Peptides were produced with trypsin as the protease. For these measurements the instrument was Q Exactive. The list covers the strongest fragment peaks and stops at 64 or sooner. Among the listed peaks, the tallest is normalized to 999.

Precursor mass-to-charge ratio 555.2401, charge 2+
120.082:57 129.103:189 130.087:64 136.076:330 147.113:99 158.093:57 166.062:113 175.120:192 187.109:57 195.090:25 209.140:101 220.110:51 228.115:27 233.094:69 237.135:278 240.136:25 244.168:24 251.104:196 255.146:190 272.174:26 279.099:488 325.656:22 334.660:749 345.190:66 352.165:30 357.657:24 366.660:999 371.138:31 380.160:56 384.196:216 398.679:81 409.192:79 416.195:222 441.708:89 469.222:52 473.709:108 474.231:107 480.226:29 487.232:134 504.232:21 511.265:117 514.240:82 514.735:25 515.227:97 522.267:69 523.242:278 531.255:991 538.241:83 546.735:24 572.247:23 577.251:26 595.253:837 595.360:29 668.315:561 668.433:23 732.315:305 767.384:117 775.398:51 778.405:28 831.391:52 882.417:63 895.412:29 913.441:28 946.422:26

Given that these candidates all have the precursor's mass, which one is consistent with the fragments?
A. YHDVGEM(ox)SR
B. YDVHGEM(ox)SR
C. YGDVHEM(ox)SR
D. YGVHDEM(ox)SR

B, i.e. YDVHGEM(ox)SR. Totals of matched b and y ions: 7 for A, 11 for B, 5 for C and 5 for D.

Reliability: high, 99%
Peak annotations: Y immonium (136.076); y1-NH3+ (158.093); y1+ (175.120); int(HG) (195.090); int(VH-CO) (209.140); int(VH) (237.135); a2+ (251.104); b2+ (279.099); y6-CH4SO++ (334.660); y3-CH4SO+ (345.190); int(DVH) (352.165); y6-H2O++ (357.657); y6++ (366.660); y7-CH4SO++ (384.196); y3+ (409.192); y7++ (416.195); y8-CH4SO++ (441.708); y8++ (473.709); y4-CH4SO+ (474.231); a4+ (487.232); b4+ (515.227); precursor-CH4SO++ (523.242); y5-CH4SO+ (531.255); b5+ (572.247); y5+ (595.253); y6-CH4SO+ (668.315); y6+ (732.315); y7-CH4SO+ (767.384); y7+ (831.391); y8-CH4SO+ (882.417)